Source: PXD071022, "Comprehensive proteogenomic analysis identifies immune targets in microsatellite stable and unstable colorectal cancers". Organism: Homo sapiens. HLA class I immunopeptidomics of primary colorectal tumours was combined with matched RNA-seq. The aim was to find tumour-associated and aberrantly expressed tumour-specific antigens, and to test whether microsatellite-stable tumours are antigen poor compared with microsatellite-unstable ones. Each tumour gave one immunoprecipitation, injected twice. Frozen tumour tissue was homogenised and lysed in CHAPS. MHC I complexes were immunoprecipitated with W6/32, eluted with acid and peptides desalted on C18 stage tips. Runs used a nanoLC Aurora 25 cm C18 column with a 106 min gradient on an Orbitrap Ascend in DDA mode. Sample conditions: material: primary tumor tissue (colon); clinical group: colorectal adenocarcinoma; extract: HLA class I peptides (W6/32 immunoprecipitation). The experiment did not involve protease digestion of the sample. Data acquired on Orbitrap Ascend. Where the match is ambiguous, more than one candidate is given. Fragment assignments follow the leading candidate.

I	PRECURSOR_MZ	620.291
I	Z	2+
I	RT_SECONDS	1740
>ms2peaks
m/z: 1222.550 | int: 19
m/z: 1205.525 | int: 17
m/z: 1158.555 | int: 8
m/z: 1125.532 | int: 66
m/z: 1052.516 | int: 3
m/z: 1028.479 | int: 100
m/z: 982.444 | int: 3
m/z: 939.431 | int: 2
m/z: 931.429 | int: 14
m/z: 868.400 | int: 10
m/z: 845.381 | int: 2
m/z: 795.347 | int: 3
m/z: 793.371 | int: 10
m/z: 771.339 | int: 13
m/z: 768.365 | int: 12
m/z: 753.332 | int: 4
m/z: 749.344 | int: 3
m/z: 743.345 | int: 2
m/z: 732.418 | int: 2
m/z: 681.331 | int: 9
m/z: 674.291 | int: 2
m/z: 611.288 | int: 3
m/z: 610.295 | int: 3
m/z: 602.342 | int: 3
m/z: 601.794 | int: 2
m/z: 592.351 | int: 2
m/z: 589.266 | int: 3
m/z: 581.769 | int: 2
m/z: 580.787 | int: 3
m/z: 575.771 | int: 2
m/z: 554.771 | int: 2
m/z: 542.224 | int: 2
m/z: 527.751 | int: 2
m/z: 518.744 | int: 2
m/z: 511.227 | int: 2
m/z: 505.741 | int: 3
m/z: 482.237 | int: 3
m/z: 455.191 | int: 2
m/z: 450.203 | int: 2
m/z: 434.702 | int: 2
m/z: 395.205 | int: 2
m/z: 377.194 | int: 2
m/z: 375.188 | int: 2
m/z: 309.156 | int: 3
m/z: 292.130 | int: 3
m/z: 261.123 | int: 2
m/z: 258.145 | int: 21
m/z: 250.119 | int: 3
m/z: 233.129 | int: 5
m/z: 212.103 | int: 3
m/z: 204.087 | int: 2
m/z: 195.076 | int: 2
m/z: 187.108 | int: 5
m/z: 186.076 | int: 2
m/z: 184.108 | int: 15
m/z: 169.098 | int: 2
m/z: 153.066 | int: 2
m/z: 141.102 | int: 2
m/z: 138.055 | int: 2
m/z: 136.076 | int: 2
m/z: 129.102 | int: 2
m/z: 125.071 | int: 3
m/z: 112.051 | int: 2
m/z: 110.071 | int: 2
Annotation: 258.145 is y3+ | 395.205 is y4+ | 482.237 is y5+ | 610.295 is y6+ | 681.331 is y7+ | 768.365 is y8+ | 931.429 is y9+ | 1028.479 is y10+ | 1125.532 is y11+ | 212.103 is b2+ | 309.156 is b3+ | 845.381 is b8+ | 982.444 is b9+ | 575.771 is b11++ | 377.194 is y4-H2O+ | 505.741 is y10-H2O++ | 195.076 is b2-NH3+ | 292.130 is b3-NH3+ | 455.191 is b4-NH3+ | 542.224 is b5-NH3+ | 184.108 is a2+ | 611.288 is precursor-H2O++ | 141.102 is PA-CO internal | 169.098 is PA internal | 233.129 is PY-CO internal | 261.123 is PY internal | 450.203 is YSAQ internal | 110.071 is immonium H | 136.076 is immonium Y
Proposed sequence: NPPYSAQSHPAA
Confidence in the match: 0.99
Mods: none | Calculated mass: 1238.5680 Da | Measured neutral mass: 1238.567 Da | Order not shown by the fragments: P10-A11